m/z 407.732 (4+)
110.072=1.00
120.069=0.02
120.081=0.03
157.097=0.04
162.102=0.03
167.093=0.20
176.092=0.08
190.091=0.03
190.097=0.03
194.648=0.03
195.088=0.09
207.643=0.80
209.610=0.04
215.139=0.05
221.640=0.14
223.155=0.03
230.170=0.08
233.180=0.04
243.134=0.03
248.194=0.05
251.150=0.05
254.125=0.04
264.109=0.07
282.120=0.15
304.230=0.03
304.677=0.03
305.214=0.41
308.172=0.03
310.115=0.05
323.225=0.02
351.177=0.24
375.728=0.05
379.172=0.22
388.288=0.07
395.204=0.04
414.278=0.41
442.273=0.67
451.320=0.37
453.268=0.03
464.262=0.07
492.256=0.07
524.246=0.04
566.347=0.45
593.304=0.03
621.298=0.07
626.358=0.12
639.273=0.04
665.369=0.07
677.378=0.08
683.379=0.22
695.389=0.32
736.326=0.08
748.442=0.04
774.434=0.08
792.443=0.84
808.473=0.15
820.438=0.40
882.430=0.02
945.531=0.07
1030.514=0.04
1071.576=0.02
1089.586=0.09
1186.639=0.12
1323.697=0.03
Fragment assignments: 451.320 [y1 +K[+304.2071]]; 566.347 [y2 +D]; 695.389 [y3 +E]; 808.473 [y4 +L]; 945.531 [y5 +H]; 1089.586 [y7 +SG]; 1186.639 [y8 +P]; 442.273 [b1 +[+304.2071]-H]; 221.640 [b1++]; 626.358 [b3 +PS]; 683.379 [b4 +G]; 820.438 [b5 +H]; 677.378 [y3-H2O]; 464.262 [y5-H2O++]; 1071.576 [y7-H2O]; 304.677 [b3-H2O++]; 665.369 [b4-H2O]; 414.278 [a1]; 792.443 [a5]; 167.093 [internal GH-CO]; 195.088 [internal GH]; 215.139 [internal LE-CO]; 223.155 [internal HL-CO]; 243.134 [internal LE]; 251.150 [internal HL]; 264.109 [internal SGH-H2O]; 282.120 [internal SGH]; 308.172 [internal GHL]; 379.172 [internal PSGH]; 395.204 [internal SGHL]; 492.256 [internal PSGHL]; 621.298 [internal PSGHLE]; 110.072 [imm H]; 305.214 [intact tag]
Peptide: [+304.2071]-HPSGHLEDK[+304.2071]
Confidence: confident
Other possibilities: none in contention
Elemental formula: C59[13C]14H116N16[15N]4O21; Calculated monoisotopic mass: 1626.8975 Da; Share of listed intensity explained: 76%; Order not shown by the fragments: none

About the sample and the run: Organism: Python bivittatus. Ventricle lysed in SDS buffer, reduced/alkylated, SP3 digestion with Lys-C/trypsin, TMTpro 16-plex labelling, high-pH reversed-phase fractionation into 12 fractions, nano C18 LC on Q Exactive HF-X, HCD MS2 data-dependent top-15. Sample conditions: material: heart ventricle tissue; mixed: pooled feeding timepoints (TMT multiplex). The peptides come from proteins digested with trypsin. MS instrument: Q Exactive HF-X. Charge deconvolution was applied to those fragments whose charge was readable.